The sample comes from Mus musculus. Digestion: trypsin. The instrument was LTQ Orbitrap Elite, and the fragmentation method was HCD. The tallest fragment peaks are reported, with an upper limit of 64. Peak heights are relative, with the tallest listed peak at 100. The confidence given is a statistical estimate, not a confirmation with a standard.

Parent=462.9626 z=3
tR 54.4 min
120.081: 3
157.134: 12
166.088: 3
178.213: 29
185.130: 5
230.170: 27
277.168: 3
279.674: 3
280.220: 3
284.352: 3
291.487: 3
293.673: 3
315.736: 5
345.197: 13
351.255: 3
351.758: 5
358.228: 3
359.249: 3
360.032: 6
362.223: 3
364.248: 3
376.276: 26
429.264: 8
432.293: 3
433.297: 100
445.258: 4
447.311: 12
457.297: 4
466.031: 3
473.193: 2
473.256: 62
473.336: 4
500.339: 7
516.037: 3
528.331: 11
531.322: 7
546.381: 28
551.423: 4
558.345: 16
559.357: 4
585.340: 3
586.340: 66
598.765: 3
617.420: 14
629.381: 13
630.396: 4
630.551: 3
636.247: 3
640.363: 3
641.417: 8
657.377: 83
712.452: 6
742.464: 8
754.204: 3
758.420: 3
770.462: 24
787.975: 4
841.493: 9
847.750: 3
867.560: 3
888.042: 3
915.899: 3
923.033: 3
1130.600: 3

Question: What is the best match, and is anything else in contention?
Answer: [TMT6plex]-DQLALAIGK[TMT6plex] (confident, 99%)

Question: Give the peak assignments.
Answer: 157.134 [internal LA-CO], 185.130 [internal LA], 230.170 [cleaved tag], 345.197 [b1], 359.249 [y1-NH3], 376.276 [y1], 433.297 [y2], 445.258 [a2], 473.256 [b2], 546.381 [y3], 558.345 [a3], 586.340 [b3], 617.420 [y4], 629.381 [a4], 657.377 [b4], 742.464 [a5], 770.462 [b5], 841.493 [b6]

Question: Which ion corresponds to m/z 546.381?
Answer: m/z: 546.381 | Ion: y3 | Description: the last 3 residues (IGK), charge 1+

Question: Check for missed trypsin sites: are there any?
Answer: No site was missed.

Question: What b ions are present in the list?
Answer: b1, b2, b3, b4, b5 and b6.